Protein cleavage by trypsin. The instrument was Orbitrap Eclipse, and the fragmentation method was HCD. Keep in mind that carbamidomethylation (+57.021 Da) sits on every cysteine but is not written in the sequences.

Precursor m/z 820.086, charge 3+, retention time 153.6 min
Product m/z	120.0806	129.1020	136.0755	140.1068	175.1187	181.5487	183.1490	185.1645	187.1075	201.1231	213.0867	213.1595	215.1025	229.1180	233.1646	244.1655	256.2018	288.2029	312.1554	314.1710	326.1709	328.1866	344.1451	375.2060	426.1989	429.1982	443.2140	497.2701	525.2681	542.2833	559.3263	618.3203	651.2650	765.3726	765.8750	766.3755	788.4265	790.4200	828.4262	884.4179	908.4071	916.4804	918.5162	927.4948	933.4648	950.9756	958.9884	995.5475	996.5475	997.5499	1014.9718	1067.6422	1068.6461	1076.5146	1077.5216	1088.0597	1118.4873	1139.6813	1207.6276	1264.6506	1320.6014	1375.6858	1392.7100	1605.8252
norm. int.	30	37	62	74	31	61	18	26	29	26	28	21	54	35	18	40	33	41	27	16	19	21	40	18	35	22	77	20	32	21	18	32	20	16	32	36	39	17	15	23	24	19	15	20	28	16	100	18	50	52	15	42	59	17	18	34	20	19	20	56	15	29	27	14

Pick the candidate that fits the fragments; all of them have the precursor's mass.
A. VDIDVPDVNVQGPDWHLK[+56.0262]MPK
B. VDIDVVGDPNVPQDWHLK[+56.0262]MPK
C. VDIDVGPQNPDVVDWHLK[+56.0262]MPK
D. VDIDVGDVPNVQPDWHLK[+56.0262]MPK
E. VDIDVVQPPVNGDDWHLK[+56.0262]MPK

A, namely VDIDVPDVNVQGPDWHLK[+56.0262]MPK. Matched b and y ions: 13 for A, 9 for B, 9 for C, 10 for D and 9 for E.

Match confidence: good
Fragment annotation: 129.10 (y1-H2O), 187.11 (a2), 215.10 (b2), 244.17 (y2), 312.16 (internal-DVP), 328.19 (b3), 344.15 (internal-DID), 375.21 (y3), 426.20 (internal-PDVN), 443.21 (b4), 525.27 (internal-PDVNV), 542.28 (b5), 559.33 (y4), 958.99 (y16 2+), 995.55 (y7), 1207.63 (y9), 1264.65 (y10), 1375.69 (y11-NH3), 1392.71 (y11), 1605.83 (y13)